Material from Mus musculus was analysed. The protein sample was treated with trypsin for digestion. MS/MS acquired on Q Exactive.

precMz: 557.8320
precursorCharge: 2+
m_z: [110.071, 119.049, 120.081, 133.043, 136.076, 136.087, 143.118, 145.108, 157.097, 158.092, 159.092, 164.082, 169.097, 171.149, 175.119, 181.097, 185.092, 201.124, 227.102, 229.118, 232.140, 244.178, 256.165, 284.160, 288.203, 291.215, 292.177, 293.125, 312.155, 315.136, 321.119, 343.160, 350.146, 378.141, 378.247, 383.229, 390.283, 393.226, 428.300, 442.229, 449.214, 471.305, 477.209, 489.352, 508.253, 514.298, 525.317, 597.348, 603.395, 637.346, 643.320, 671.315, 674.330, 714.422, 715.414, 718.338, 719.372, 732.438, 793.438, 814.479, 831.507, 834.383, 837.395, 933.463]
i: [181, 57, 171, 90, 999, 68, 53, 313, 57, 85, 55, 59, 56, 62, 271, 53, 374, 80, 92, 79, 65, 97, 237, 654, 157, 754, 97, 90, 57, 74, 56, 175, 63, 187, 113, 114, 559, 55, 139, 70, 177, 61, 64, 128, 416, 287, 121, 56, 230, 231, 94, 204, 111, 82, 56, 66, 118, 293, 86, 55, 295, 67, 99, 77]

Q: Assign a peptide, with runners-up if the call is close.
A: (ac)-AAVVENVVK(itraq4)
Reliability: 99%

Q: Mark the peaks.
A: 145.108 -> intact tag | 157.097 -> a2 | 185.092 -> b2 | 256.165 -> a3 | 284.160 -> b3 | 291.215 -> y1 | 343.160 -> int. VEN | 383.229 -> b4 | 390.283 -> y2 | 442.229 -> int. VVEN | 489.352 -> y3 | 603.395 -> y4 | 714.422 -> y5-H2O | 715.414 -> y5-NH3 | 732.438 -> y5 | 814.479 -> y6-NH3 | 831.507 -> y6

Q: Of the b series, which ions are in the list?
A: b2, b3 and b4.

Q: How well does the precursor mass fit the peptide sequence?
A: The error is -1.9 ppm relative to the theoretical m/z of 557.8331.

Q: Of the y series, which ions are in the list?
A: y1, y2, y3, y4, y5 and y6.

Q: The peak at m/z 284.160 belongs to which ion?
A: Ion: b3. m/z: 284.160. Corresponds to the first 3 residues (AAV), charge 1+.